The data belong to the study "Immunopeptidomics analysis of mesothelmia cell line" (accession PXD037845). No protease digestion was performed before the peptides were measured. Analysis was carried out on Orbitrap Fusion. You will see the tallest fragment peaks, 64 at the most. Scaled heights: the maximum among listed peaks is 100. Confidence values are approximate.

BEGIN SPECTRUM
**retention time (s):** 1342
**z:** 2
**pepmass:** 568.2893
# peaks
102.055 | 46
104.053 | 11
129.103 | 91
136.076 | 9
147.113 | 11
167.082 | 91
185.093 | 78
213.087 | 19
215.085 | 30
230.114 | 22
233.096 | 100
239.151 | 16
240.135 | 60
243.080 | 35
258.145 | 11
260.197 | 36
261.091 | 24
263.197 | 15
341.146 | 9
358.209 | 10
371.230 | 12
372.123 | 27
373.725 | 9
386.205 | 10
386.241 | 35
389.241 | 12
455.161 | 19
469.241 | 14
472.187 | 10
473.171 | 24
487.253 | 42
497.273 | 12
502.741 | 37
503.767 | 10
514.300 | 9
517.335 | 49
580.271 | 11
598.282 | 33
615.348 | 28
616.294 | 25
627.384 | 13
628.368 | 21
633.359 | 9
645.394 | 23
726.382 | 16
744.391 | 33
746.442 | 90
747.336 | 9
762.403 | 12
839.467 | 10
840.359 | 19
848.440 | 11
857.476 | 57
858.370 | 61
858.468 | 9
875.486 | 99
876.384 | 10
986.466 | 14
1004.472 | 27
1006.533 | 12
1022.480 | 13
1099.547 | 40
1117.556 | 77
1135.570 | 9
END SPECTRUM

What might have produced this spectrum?
EMETQKEKI [0.99]

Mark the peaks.
a1 102.055
M immonium 104.053
TQ internal 230.114
a2 233.096
KE-H2O internal 240.135
b2-H2O 243.080
KE internal 258.145
y2 260.197
b2 261.091
TQK internal 358.209
y3-H2O 371.230
b3-H2O 372.123
y6²⁺ 373.725
QKE internal 386.205
KEK internal 386.241
y3 389.241
b4-H2O 473.171
ETQK internal 487.253
b8²⁺ 502.741
y8²⁺ 503.767
QKEK internal 514.300
y4 517.335
y5-H2O 627.384
y5-NH3 628.368
y5 645.394
y6 746.442
b6 747.336
y7-H2O 857.476
b7-H2O 858.370
y7 875.486
b7 876.384
b8-H2O 986.466
b8 1004.472
y8 1006.533
precursor 1135.570